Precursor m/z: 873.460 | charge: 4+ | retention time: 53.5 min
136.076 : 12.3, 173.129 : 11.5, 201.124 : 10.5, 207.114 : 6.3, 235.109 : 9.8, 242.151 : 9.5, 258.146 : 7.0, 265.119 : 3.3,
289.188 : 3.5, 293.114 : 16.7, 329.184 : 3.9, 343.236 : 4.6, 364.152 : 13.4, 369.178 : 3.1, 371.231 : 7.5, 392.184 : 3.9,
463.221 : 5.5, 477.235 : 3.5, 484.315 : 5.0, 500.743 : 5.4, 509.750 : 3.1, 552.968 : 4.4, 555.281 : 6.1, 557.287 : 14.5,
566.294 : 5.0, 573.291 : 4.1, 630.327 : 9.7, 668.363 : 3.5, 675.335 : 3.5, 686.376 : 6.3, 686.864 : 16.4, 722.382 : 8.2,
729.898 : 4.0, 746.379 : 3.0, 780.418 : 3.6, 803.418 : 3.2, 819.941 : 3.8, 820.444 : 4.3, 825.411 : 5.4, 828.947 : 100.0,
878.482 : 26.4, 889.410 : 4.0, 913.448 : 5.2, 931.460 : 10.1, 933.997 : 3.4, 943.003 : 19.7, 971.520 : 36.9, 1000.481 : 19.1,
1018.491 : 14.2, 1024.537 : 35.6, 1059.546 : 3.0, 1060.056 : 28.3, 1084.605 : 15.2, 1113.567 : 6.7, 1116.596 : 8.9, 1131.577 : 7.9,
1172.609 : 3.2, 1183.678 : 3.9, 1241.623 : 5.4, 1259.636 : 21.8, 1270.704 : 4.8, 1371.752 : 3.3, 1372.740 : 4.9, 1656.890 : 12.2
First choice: TVGILDM(ox)GGASLQIAYEVPTSTSVLPAKQEEAAK
Probability correct: 99%
Also possible: none
Elemental formula: C152H252N38O53S; Theoretical neutral mass: 3489.7913 Da; Intensity explained: 85%; Protein: Ectonucleoside triphosphate diphosphohydrolase 7 (ENTPD7, Q9NQZ7); Location: 253-286; Precursor neutral mass: 3489.811 Da
Fragment ions: imm Y (136.076), a2 (173.129), b2 (201.124), int AY-CO (207.114), int AY (235.109), int LQ (242.151), b3 (258.146), int YE-CO (265.119), y3 (289.188), int YE (293.114), int SLQ (329.184), a4 (343.236), int AYE (364.152), b4 (371.231), int YEV (392.184), int AYEV (463.221), int IAYE (477.235), b5 (484.315), y16+++ (552.968), int PTSTSV (573.291), y6 (675.335), y13++ (686.376), y14++ (729.898), b7 (746.379), y15++ (780.418), y16-H2O++ (819.941), y16-H2O++ M+1 (820.444), y16++ (828.947), y17++ (878.482), b10-H2O (913.448), b10 (931.460), y18-H2O++ (933.997), y18++ (943.003), y9 (971.520), b11-H2O (1000.481), b11 (1018.491), y19++ (1024.537), y20++ (1060.056), y10 (1084.605), b12-H2O (1113.567), y21++ (1116.596), b12 (1131.577), y11 (1183.678), b13-H2O (1241.623), b13 (1259.636), y12 (1270.704), y13 (1371.752), y16 (1656.890)

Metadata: Source organism: Homo sapiens. The digestion used trypsin. Frag. method: HCD.